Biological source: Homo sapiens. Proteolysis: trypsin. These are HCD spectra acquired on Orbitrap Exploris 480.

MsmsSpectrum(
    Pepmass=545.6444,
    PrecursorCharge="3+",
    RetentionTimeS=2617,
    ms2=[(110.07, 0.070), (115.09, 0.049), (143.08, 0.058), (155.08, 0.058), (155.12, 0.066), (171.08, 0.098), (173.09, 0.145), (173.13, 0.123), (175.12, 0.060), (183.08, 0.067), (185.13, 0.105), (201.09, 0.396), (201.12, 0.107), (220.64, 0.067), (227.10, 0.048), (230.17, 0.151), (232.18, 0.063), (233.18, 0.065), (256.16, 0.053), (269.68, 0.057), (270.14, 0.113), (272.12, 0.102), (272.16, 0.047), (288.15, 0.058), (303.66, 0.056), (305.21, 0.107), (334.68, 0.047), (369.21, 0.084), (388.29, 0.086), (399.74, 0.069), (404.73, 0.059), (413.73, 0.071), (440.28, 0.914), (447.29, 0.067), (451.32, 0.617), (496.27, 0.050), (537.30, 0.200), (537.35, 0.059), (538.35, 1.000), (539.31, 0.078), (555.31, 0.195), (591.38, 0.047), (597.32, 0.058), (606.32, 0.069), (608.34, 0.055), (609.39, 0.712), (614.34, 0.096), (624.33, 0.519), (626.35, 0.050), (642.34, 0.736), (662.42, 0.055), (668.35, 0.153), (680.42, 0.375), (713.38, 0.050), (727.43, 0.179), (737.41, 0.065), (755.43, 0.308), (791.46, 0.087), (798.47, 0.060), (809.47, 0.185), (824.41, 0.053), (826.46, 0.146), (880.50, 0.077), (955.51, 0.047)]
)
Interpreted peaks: 115.09 [int AA-CO], 143.08 [int AA], 173.09 [int AE-CO], 173.13 [int SL-CO], 183.08 [int AE-H2O], 185.13 [int LA], 201.09 [int AE], 201.12 [int SL], 269.68 [y2 2+], 270.14 [int SSL-H2O], 272.12 [int AEA], 272.16 [int SLA], 288.15 [int SSL], 305.21 [whole tag], 440.28 [a1], 451.32 [y1], 537.30 [b2-H2O], 538.35 [y2], 555.31 [b2], 591.38 [y3-H2O], 609.39 [y3], 614.34 [a3], 624.33 [b3-H2O], 642.34 [b3], 662.42 [y4-H2O], 680.42 [y4], 727.43 [a4], 737.41 [b4-H2O], 755.43 [b4], 791.46 [y5-H2O], 798.47 [a5], 809.47 [y5], 826.46 [b5], 880.50 [y6], 955.51 [b6]
Proposed sequence: [TMTpro]-YSSLAEAASK[TMTpro] (99%)
PTMs: a TMTpro tag on the N-terminus and a TMTpro tag on K10
Elemental formula: C60[13C]14H121N13[15N]4O23
Calculated mass: 1633.9172 Da
Mass error: -3.6 ppm
Share of listed intensity explained: 80%
Backbone bonds with an ion: 8 of 9
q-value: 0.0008
Species: Homo sapiens
Neutral mass: 1633.911 Da